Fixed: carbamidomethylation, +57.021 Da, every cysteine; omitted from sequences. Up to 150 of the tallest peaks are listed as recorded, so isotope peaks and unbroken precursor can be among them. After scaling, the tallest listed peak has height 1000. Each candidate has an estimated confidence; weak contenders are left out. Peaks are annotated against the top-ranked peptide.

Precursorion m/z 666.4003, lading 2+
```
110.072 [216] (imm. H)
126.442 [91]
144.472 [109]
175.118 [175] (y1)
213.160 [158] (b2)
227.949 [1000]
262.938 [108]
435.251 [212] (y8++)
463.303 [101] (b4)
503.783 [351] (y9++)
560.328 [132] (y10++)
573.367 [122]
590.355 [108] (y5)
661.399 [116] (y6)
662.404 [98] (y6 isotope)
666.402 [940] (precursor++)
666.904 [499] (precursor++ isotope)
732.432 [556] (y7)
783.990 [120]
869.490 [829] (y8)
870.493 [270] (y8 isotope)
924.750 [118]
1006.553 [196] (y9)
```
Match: VLLHHAASTVKR (very high, 99%)
Formula: C59H102N20O15; Precursor error: +2.0 ppm; Explained intensity: 75%; Bonds covered: 7 of 11; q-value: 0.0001; Order not fixed by the main ion series: V1-L2, S8-K11

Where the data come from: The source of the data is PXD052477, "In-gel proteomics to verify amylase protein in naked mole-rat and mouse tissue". Species in the dataset: Mus musculus and Heterocephalus glaber. Experimental condition: extract: in-gel tryptic digest. Cleaved with trypsin. Data were collected with HCD fragmentation on Orbitrap Exploris 480.